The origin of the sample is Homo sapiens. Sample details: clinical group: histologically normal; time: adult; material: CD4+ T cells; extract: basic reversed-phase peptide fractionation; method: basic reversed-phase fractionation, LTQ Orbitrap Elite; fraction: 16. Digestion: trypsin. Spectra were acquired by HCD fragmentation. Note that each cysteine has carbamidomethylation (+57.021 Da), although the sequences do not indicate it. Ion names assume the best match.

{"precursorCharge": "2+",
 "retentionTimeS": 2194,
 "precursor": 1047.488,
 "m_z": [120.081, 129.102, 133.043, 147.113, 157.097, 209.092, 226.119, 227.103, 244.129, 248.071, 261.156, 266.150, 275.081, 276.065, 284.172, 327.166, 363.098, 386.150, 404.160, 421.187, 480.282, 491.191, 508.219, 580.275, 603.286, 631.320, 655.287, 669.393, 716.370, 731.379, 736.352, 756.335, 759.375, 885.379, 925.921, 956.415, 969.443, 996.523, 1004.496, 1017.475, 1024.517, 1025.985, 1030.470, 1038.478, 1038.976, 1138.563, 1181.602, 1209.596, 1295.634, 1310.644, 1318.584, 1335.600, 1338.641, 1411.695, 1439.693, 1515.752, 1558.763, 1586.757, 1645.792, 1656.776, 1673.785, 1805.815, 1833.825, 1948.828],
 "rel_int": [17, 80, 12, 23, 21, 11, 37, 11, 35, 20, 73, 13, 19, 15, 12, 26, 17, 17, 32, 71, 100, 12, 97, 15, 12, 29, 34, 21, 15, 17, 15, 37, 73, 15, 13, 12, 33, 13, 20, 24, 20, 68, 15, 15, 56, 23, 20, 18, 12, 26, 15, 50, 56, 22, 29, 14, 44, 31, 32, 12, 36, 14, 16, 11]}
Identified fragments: [(147.113, "y1"), (261.156, "y2"), (421.187, "y3"), (508.219, "y4"), (655.287, "y5"), (756.335, "y6"), (885.379, "y7"), (956.415, "y8"), (1335.600, "y12"), (925.921, "y17 2+"), (969.443, "y18 2+"), (157.097, "b1"), (244.129, "b2"), (759.375, "b7"), (1024.517, "b10"), (1138.563, "b11"), (1209.596, "b12"), (1338.641, "b13"), (1439.693, "b14"), (1586.757, "b15"), (1673.785, "b16"), (1833.825, "b17"), (404.160, "y3-NH3"), (491.191, "y4-NH3"), (1318.584, "y12-NH3"), (226.119, "b2-H2O"), (327.166, "b3-H2O"), (1656.776, "b16-NH3"), (129.102, "a1"), (731.379, "a7"), (996.523, "a10"), (1181.602, "a12"), (1310.644, "a13"), (1411.695, "a14"), (1558.763, "a15"), (1645.792, "a16"), (1805.815, "a17"), (1038.478, "precursor-H2O 2+"), (1038.976, "precursor-NH3 2+"), (248.071, "internal SC"), (266.150, "internal PPA"), (275.081, "internal CN"), (580.275, "internal PPANAE"), (120.081, "Imm-F"), (133.043, "Imm-C(cam)")]
Sequence: [Carbamyl]-LSTSGNRPPANAETFSCNK, 99%
Chemical formula: C85H136N28O32S
Calculated monoisotopic mass: 2092.9596 Da
Matched intensity: 76%
Species: Homo sapiens
Precursor neutral mass: 2092.961 Da